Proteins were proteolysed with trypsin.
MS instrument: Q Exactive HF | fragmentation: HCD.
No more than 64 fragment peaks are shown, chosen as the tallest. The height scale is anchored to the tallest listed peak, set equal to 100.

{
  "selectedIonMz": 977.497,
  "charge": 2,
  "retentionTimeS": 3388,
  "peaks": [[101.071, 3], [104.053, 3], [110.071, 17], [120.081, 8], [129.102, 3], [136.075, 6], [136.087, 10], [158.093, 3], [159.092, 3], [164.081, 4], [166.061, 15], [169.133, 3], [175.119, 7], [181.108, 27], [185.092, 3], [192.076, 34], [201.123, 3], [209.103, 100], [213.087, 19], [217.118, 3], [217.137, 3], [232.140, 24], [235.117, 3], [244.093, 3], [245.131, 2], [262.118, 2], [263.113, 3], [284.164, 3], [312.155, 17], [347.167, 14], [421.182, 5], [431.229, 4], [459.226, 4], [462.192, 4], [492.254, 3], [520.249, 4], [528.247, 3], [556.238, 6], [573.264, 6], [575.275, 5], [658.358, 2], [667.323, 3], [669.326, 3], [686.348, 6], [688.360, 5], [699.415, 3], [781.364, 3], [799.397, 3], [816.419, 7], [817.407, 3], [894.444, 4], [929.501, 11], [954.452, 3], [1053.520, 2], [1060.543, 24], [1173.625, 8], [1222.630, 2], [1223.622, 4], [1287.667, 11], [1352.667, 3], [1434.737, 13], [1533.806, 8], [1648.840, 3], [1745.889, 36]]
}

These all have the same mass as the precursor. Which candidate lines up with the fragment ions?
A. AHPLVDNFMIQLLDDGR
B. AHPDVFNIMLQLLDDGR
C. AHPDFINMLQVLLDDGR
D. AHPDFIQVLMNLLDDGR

Best fit: B
Count of matched b and y ions: 13 for A, 21 for B, 12 for C and 11 for D.

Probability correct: 99%
Interpreted peaks: y1 175.119 | y2 232.140 | y3 347.167 | y4 462.192 | y5 575.275 | y6 688.360 | y7 816.419 | y8 929.501 | y9 1060.543 | y10 1173.625 | y11 1287.667 | y12 1434.737 | y13 1533.806 | y14 1648.840 | y15 1745.889 | b2 209.103 | b4 421.182 | b5 520.249 | b6 667.323 | b7 781.364 | b8 894.444 | y1-NH3 158.093 | y7-NH3 799.397 | a2 181.108 | a5 492.254 | int. PD-CO 185.092 | int. PD 213.087 | int. IM-CO 217.137 | int. HP 235.117 | int. IM 245.131 | int. FN 262.118 | int. PDV 312.155 | int. PDVF 459.226 | int. PDVFN 573.264 | int. PDVFNI 686.348 | imm(Q) 101.071 | imm(M) 104.053 | imm(H) 110.071 | imm(F) 120.081